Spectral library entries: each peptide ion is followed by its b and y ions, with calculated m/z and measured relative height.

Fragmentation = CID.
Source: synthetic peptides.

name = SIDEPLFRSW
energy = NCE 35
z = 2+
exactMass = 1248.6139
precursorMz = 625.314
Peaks
peak 201.123 I=7 "b2"
peak 205.097 I=4 "y1"
peak 292.129 I=14 "y2"
peak 316.150 I=14 "b3"
peak 354.695 I=1 "y5++"
peak 403.221 I=15 "y6++"
peak 445.193 I=29 "b4"
peak 448.230 I=30 "y3"
peak 467.743 I=2 "y7++"
peak 479.753 I=1 "b8++"
peak 523.269 I=3 "b9++"
peak 525.256 I=11 "y8++"
peak 542.246 I=1 "b5"
peak 581.798 I=1 "y9++"
peak 595.299 I=16 "y4"
peak 655.330 I=7 "b6"
peak 708.383 I=5 "y5"
peak 802.398 I=13 "b7"
peak 805.436 I=100 "y6"
peak 934.478 I=13 "y7"
peak 958.499 I=24 "b8"
peak 1045.531 I=13 "b9"
peak 1049.505 I=43 "y8"

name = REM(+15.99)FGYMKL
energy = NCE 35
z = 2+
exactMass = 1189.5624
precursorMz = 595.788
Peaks
peak 260.197 I=20 "y2"
peak 286.151 I=1 "b2"
peak 290.631 I=1 "b4++"
peak 306.165 I=1 "y5++"
peak 319.142 I=1 "b5++"
peak 391.237 I=6 "y3"
peak 400.673 I=1 "b6++"
peak 433.186 I=3 "b3"
peak 453.217 I=1 "y7++"
peak 466.194 I=1 "b7++"
peak 530.241 I=17 "b8++"
peak 580.255 I=4 "b4"
peak 611.322 I=1 "y5"
peak 637.276 I=7 "b5"
peak 758.391 I=1 "y6"
peak 800.340 I=36 "b6"
peak 905.426 I=1 "y7"
peak 931.380 I=100 "b7"
peak 1034.469 I=1 "y8"
peak 1059.475 I=6 "b8"

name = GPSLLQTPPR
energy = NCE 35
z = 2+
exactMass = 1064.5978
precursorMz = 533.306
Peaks
peak 155.081 I=1 "b2"
peak 175.119 I=5 "y1"
peak 242.114 I=6 "b3"
peak 272.172 I=5 "y2"
peak 299.669 I=1 "y5++"
peak 355.198 I=10 "b4"
peak 356.211 I=3 "y6++"
peak 369.224 I=100 "y3"
peak 412.753 I=1 "y7++"
peak 456.269 I=3 "y8++"
peak 468.282 I=28 "b5"
peak 470.272 I=63 "y4"
peak 504.795 I=3 "y9++"
peak 596.340 I=18 "b6"
peak 598.331 I=58 "y5"
peak 697.388 I=24 "b7"
peak 711.415 I=39 "y6"
peak 794.441 I=2 "b8"
peak 824.499 I=10 "y7"
peak 891.493 I=2 "b9"
peak 911.531 I=8 "y8"
peak 1008.584 I=1 "y9"